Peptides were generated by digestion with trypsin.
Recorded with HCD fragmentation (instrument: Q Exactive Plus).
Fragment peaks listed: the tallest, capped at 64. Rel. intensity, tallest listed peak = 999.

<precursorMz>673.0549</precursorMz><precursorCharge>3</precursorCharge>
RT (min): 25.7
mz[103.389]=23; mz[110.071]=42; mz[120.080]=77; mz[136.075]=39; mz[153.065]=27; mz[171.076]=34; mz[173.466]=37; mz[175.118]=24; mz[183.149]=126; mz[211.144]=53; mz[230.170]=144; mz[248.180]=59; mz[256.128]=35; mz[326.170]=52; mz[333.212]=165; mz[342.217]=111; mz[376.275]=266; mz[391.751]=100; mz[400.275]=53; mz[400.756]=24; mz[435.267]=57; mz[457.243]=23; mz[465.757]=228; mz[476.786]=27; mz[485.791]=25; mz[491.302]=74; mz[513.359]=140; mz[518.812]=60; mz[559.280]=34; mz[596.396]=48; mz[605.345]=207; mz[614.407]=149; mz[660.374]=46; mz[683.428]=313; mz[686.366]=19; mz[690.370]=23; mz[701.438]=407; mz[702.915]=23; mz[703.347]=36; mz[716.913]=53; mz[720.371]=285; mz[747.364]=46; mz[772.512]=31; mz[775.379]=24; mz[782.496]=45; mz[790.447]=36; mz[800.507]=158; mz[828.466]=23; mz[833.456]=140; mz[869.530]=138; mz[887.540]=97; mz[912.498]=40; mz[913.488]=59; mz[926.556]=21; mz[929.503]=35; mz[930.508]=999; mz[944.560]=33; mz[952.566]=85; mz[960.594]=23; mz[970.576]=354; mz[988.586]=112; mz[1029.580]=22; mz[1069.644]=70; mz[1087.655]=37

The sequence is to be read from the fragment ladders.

Charge 3+ and m/z 673.0549 put the neutral mass of the precursor at 2016.143 Da.

Start at 19.018 (water plus a proton) and follow the y series from the C-terminus:
y1 376.275: +357.257 = K(+229.16)
y2 491.302: +115.027 = D
y3 605.345: +114.043 = N
y4 720.371: +115.026 = D
y5 833.456: +113.085 = L/I
y6 930.508: +97.052 = P
y7 1029.580: +99.072 = V
Step from the last y ion to MH+: 987.57 = a gap of unknown composition

We read the b series from the N-terminus, starting from a proton (1.007):
b2 400.275: +399.268 = a gap that may be A + V, or G + L/I, after taking off the terminal +229.16 (this step gives no order)
b3 513.359: +113.084 = L/I
b4 614.407: +101.048 = T
b5 701.438: +87.031 = S
b6 800.507: +99.069 = V
b7 887.540: +87.033 = S
b8 988.586: +101.046 = T
b9 1087.655: +99.069 = V

Sequence with mass gaps: [399.268 Da]LTSVSTVPLDNDK[+229.1629]. L is written for L/I.

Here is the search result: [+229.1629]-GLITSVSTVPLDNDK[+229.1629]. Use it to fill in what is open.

399.268 = [+229.1629]-GL (calculated 399.268)
Its calculated mass is 2016.151 Da, and the precursor gives 2016.143.

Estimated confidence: firm
Peak labels: 183.149 internal PL-CO, 211.144 internal PL, 230.170 intact tag, 326.170 internal PLD, 376.275 y1, 400.275 b2, 457.243 y6-NH3^2, 465.757 y6^2, 491.302 y2, 513.359 b3, 596.396 b4-H2O, 605.345 y3, 614.407 b4, 683.428 b5-H2O, 701.438 b5, 703.347 y4-NH3, 720.371 y4, 772.512 a6, 782.496 b6-H2O, 800.507 b6, 833.456 y5, 869.530 b7-H2O, 887.540 b7, 912.498 y6-H2O, 913.488 y6-NH3, 930.508 y6, 960.594 a8, 970.576 b8-H2O, 988.586 b8, 1029.580 y7, 1069.644 b9-H2O, 1087.655 b9